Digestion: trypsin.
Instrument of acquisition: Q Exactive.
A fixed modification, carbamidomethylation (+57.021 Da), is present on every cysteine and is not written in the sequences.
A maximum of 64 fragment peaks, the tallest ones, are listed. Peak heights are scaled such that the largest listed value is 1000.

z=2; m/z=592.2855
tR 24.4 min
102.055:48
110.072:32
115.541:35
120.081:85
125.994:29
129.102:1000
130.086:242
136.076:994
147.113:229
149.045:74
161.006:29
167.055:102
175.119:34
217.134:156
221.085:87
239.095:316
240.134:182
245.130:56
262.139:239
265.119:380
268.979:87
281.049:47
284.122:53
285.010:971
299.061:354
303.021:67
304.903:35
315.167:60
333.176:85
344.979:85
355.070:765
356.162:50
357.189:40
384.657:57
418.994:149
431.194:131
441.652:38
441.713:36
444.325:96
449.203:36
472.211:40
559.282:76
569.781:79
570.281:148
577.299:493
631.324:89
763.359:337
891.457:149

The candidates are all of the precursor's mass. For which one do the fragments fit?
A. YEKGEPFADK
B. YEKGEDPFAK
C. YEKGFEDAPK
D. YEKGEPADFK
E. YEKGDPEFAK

YEKGEPFADK, choice A. Matched ions (b and y): 6 for A, 4 for B, 4 for C, 4 for D and 3 for E.

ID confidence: secure
Matched peaks: 147.113 = y1+, 262.139 = y2+, 333.176 = y3+, 577.299 = y5+, 763.359 = y7+, 891.457 = y8+, 129.102 = y1-H2O+, 130.086 = y1-NH3+, 315.167 = y3-H2O+, 559.282 = y5-H2O+, 265.119 = a2+, 284.122 = int GEP, 431.194 = int GEPF, 102.055 = imm. E, 120.081 = imm. F, 136.076 = imm. Y